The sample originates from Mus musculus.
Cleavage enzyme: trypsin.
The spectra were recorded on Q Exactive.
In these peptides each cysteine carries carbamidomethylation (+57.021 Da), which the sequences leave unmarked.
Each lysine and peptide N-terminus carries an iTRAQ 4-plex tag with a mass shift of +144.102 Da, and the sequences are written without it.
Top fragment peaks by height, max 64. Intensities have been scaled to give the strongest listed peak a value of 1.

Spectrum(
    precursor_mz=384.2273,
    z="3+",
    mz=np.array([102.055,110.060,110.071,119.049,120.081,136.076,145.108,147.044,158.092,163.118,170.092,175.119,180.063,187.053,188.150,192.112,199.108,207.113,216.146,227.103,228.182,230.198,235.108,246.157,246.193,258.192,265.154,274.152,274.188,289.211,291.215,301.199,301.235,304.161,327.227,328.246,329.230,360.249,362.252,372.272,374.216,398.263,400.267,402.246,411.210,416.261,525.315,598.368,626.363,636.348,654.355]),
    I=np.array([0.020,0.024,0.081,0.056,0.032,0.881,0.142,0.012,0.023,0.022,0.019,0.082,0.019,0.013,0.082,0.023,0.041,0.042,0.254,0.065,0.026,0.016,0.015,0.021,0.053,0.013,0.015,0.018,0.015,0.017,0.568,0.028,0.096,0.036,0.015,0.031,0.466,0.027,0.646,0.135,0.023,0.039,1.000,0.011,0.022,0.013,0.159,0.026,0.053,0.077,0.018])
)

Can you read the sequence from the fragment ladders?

The precursor ion at m/z 384.2273 carries charge 3+, so its neutral mass is 1149.660 Da.

y ions read from the C-terminal end; the starting point is water plus a proton (19.018):
y1 291.215: +272.197 = K(+144.10)
y2 362.252: +71.037 = A
y3 525.315: +163.063 = Y
y4 654.355: +129.040 = E
What remains between the final y ion and the whole peptide (MH+)? 496.31 = an unassigned stretch

b ions in order from the N-terminus, measured from a proton (1.007):
b1 216.146: +215.139 = A with the terminal +144.10
b2 329.230: +113.084 = L/I
b3 400.267: +71.037 = A
b5 626.363: +226.096 = perhaps E + P (order unknown)
Delta (MH+ - H2O - last b): 506.29 = an unassigned stretch

From b 400.267, y 654.355 and the neutral mass: 97.05 = P

The peptide ALAPEYAK is the match, with a theoretical mass of 1149.664 Da. Note that the steps do not separate L from I.

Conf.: 99%
Ions assigned: 102.055 E immonium | 136.076 Y immonium | 145.108 whole tag | 188.150 a1 | 199.108 int. PE-CO | 207.113 int. YA-CO | 216.146 b1 | 227.103 int. PE | 235.108 int. YA | 274.188 y1-NH3 | 291.215 y1 | 301.235 a2 | 329.230 b2 | 362.252 y2 | 372.272 a3 | 400.267 b3 | 525.315 y3 | 598.368 a5 | 626.363 b5 | 636.348 y4-H2O | 654.355 y4